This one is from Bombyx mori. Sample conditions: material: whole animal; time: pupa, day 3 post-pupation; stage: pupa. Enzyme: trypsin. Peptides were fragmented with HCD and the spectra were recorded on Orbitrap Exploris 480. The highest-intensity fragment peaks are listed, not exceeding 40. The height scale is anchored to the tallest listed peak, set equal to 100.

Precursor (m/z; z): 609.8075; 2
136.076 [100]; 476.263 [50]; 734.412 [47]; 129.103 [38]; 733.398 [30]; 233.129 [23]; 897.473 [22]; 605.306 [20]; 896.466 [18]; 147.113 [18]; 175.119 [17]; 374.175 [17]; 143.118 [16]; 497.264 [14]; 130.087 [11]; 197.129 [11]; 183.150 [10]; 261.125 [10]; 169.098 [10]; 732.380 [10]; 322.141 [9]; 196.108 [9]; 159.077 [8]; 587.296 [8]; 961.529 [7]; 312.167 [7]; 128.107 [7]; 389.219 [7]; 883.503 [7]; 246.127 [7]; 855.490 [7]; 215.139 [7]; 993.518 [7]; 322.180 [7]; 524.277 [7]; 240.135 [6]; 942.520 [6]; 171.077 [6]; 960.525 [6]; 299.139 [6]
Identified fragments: 147.113 = y1, 524.277 = y4, 734.412 = y6, 897.473 = y7, 159.077 = b2, 322.141 = b3, 129.103 = y1-18, 130.087 = y1-17, 374.175 = int. PLM(diox), 136.076 = imm(Y)
Assignment: TGYYPLM(diox)LTK [fairly confident]
Modifications: dioxidation on M7; Chemical formula: C56H87N11O17S; Calculated monoisotopic mass: 1217.6002 Da; Intensity explained: 44%; Bond coverage: 5 of 9; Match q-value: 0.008; Order not fixed by the main ion series: T1-G2, P5-L6, M7-T9